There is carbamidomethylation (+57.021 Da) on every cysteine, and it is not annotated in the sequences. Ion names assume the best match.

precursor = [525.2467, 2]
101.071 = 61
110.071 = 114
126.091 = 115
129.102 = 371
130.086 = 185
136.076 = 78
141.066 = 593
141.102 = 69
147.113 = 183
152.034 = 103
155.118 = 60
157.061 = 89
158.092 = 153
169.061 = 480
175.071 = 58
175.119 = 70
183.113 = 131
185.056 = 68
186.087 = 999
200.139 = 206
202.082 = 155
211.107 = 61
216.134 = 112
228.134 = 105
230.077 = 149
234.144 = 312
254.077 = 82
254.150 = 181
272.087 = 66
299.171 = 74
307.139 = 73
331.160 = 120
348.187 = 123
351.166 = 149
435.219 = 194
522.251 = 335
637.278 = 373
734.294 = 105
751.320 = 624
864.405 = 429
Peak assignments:
y(1) +K 147.113
y(2) +S 234.144
y(3) +N 348.187
y(4) +S 435.219
y(5) +S 522.251
y(6) +D 637.278
y(7) +N 751.320
y(8) +L 864.405
b(2) +AN 186.087
b(3) +L 299.171
y(1)-H2O 129.102
y(1)-NH3 130.086
y(2)-H2O 216.134
y(3)-NH3 331.160
y(7)-NH3 734.294
b(2)-NH3 169.061
a(2) 158.092
internal-SS-H2O 157.061
internal-SS 175.071
internal-NL-CO 200.139
internal-SN 202.082
internal-NL 228.134
internal-ND 230.077
Call: ANLNDSSNSK
Confidence in the match: confident
Modifications: none
Mass error: +0.3 ppm
Intensity explained: 74%
Taxon: Brugia malayi
Observed mass: 1048.479 Da

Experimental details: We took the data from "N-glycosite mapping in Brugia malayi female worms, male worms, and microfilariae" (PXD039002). The sample originates from Brugia malayi. Sample details: material: microfilariae; time: microfilariae; treatment: PNGase F deglycosylation in 18O water; extract: total tryptic peptides (no enrichment). The protease here was trypsin. Spectra were acquired by HCD fragmentation; the instrument was Q Exactive.